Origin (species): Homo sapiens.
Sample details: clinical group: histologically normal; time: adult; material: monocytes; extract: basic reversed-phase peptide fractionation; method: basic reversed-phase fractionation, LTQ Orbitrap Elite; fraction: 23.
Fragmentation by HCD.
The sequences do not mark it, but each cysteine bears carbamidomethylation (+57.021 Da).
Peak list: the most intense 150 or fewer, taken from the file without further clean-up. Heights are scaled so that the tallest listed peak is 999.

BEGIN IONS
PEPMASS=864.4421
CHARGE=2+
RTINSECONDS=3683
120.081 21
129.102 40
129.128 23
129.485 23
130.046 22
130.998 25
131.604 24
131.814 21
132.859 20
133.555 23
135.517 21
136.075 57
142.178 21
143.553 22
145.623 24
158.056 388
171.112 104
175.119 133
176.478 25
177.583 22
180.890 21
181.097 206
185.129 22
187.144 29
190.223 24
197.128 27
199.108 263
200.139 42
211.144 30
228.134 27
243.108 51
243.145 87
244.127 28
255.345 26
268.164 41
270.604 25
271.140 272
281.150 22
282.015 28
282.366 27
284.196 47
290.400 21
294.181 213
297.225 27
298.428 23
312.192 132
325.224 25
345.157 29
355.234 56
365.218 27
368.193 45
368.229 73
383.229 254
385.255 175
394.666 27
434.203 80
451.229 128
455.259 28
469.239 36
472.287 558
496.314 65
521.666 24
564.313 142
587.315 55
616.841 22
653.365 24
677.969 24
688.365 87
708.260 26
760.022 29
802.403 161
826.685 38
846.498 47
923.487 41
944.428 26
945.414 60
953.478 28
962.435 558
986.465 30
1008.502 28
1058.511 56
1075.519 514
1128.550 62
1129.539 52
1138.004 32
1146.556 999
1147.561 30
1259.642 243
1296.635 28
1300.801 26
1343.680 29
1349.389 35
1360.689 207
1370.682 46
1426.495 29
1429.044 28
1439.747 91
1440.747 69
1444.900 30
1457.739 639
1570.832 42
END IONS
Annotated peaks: b1 158.056, int PT-CO 171.112, y1 175.119, int PT-H2O 181.097, int IA 185.129, int PT 199.108, int LP 211.144, a2 243.145, b2 271.140, int LPT-H2O 294.181, int LPT 312.192, int ALC 345.157, b3 368.193, y3-NH3 368.229, int PTIA 383.229, y3 385.255, b4-H2O 451.229, y4-NH3 455.259, b4 469.239, y4 472.287, int PTIAL 496.314, b5-H2O 564.313, y5 587.315, b6 653.365, y6 688.365, y7 802.403, y8-H2O 944.428, y8-NH3 945.414, y8 962.435, y9 1075.519, y10-H2O 1128.550, y10-NH3 1129.539, y10 1146.556, y10 13C 1147.561, y11 1259.642, y12 1360.689, y13 1457.739, y14 1570.832
Peptide call: (+43.01)-NLPTIALCNTDSPLR
Reliability: 99%
Could also be: none
Calculated monoisotopic mass: 1726.8672 Da | Share of listed intensity explained: 78% | Bond coverage: 13 of 14 | Order not shown by the fragments: P13-L14